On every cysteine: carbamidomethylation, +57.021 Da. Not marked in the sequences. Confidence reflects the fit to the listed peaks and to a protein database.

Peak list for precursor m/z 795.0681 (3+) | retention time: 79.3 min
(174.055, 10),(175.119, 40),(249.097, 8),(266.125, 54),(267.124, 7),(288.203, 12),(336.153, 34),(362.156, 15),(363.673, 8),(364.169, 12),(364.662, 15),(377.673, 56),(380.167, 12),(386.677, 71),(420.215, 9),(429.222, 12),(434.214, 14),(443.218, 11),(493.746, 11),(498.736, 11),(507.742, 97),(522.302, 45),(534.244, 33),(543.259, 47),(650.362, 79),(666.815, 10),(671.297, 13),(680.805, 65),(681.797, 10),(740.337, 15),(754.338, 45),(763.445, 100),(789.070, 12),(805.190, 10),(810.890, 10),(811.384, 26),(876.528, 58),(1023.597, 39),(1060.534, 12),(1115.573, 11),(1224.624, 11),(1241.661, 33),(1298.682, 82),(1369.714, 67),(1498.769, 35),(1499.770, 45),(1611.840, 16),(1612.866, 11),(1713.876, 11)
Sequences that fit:
- HQNPGHTLEAGW[Dioxidation]FLLQYALR	very likely
Bond coverage: 16 of 19 | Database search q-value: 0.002 | Protein match: N-acylglucosamine 2-epimerase (Renbp, P82343) | Order taken from the database: H1-Q2, P4-G5, Y17-A18
Annotation: {"175.12": "y1", "249.10": "b2-NH3", "266.13": "b2", "288.20": "y2", "336.15": "b6^2", "362.16": "b3-H2O", "377.67": "b7-H2O^2", "380.17": "b3", "386.68": "b7^2", "434.21": "b8-H2O^2", "443.22": "b8^2", "498.74": "b9-H2O^2", "507.74": "b9^2", "522.30": "y4", "534.24": "b5", "543.26": "b10^2", "650.36": "y5", "671.30": "b6", "680.81": "b12^2", "754.34": "b13^2", "763.45": "y6", "789.07": "prec-H2O^3", "810.89": "b14^2", "876.53": "y7", "1023.60": "y8", "1224.62": "y9-NH3", "1241.66": "y9", "1298.68": "y10", "1369.71": "y11", "1498.77": "y12", "1499.77": "y12+i", "1611.84": "y13"}

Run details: The sample analysed here came from Mus musculus. Digest: trypsin. Acquired on Q Exactive with HCD.